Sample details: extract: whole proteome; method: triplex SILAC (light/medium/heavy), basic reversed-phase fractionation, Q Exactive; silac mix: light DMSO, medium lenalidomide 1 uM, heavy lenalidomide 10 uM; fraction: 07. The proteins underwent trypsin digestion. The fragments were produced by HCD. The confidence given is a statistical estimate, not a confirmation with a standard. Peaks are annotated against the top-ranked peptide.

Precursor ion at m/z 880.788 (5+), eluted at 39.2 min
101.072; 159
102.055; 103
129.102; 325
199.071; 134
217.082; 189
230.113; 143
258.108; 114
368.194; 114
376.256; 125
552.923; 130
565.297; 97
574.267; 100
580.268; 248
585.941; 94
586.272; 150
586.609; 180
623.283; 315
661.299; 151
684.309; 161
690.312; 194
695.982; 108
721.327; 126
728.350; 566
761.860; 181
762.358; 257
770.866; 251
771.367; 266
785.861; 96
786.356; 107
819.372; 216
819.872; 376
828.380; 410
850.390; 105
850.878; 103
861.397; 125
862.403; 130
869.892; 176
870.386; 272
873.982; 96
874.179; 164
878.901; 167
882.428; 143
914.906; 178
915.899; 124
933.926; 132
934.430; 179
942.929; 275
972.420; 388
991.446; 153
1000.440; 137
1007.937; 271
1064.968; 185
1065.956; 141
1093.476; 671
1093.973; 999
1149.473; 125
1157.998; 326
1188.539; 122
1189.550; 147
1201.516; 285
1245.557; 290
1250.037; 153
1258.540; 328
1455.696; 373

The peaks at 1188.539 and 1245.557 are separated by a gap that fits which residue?
Gap: 57.018 | Match: glycine (G) | Residue mass: 57.021

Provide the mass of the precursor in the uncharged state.
The neutral mass is 4398.904 Da, from (m/z − 1.00728) × 5.

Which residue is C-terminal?
Lysine [K].

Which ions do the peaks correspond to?
101.072 (a1), 102.055 (imm. E), 129.102 (y1-H2O), 199.071 (internal DT-H2O), 217.082 (internal DT), 230.113 (a2), 258.108 (b2), 368.194 (b3-H2O), 376.256 (y3), 565.297 (b5-NH3), 586.272 (b17 3+), 586.609 (b17 3+ isotope), 623.283 (y10 2+), 684.309 (b13-NH3 2+), 695.982 (b20 3+), 721.327 (b14 2+), 728.350 (y12 2+), 761.860 (b15-H2O 2+), 762.358 (b15-NH3 2+), 770.866 (b15 2+), 771.367 (b15 2+ isotope), 785.861 (y13 2+), 786.356 (y13 2+ isotope), 819.372 (b16-H2O 2+), 819.872 (b16-NH3 2+), 828.380 (b16 2+), 850.390 (y14 2+), 869.892 (b17-H2O 2+), 870.386 (b17-NH3 2+), 878.901 (b17 2+), 882.428 (b8), 914.906 (y15 2+), 933.926 (b18-H2O 2+), 934.430 (b18-H2O 2+ isotope), 942.929 (b18 2+), 972.420 (y16 2+), 991.446 (b19-NH3 2+), 1007.937 (y17 2+), 1064.968 (y18 2+), 1093.476 (y19 2+), 1093.973 (y19 2+ isotope), 1149.473 (y20-NH3 2+), 1157.998 (y20 2+), 1188.539 (y9), 1189.550 (y9 isotope), 1201.516 (y21 2+), 1245.557 (y10), 1258.540 (y22 2+), 1455.696 (y12)

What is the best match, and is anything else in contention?
QEKPVNGEDKGDSGVDTQNSEGNADEEDPLGPNC(cam)YYDKTK [99%]

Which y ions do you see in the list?
y3, y9, y10, y12, y13, y14, y15, y16, y17, y18, y19, y20, y21 and y22.

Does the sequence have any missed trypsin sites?
Cleavage did not occur after K10 and K38; the total is 2.

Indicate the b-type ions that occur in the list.
b2, b8, b14, b15, b16, b17, b18 and b20.